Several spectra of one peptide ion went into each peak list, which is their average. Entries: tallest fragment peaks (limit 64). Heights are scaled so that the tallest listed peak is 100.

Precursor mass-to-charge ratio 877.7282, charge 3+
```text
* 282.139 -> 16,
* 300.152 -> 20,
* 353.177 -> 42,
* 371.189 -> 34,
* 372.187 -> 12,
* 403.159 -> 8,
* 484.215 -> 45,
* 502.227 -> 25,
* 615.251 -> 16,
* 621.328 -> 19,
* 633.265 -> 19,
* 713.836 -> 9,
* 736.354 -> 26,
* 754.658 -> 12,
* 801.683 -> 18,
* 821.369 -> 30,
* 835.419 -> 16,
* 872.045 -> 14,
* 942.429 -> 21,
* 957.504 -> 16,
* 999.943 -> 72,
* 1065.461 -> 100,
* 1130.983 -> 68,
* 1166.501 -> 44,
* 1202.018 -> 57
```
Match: EVAAMMDELDTDRDGFVDLGEFR, 0.90
Mods: none; Elemental formula: C111H171N29O41S2; Calculated monoisotopic mass: 2630.1629 Da; Matched intensity: 94%; Backbone bonds with an ion: 10 of 22; Stretches of unproven order: E1-V2, E8-L9, D10-F16, L19-R23
Labelled peaks: 282.14: b3-H2O, 300.15: b3, 353.18: b4-H2O, 371.19: b4, 372.19: b4 M+1, 484.22: b5-H2O, 502.23: b5, 615.25: b6-H2O, 621.33: y5, 633.27: b6, 736.35: y6, 801.68: y21(3+), 821.37: y14(2+), 835.42: y7, 872.05: prec-NH3(3+), 942.43: y16(2+), 999.94: y17(2+), 1065.46: y18(2+), 1130.98: y19(2+), 1166.50: y20(2+), 1202.02: y21(2+)

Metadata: The origin of the sample is Zea mays. Precursor fragmentation: CID.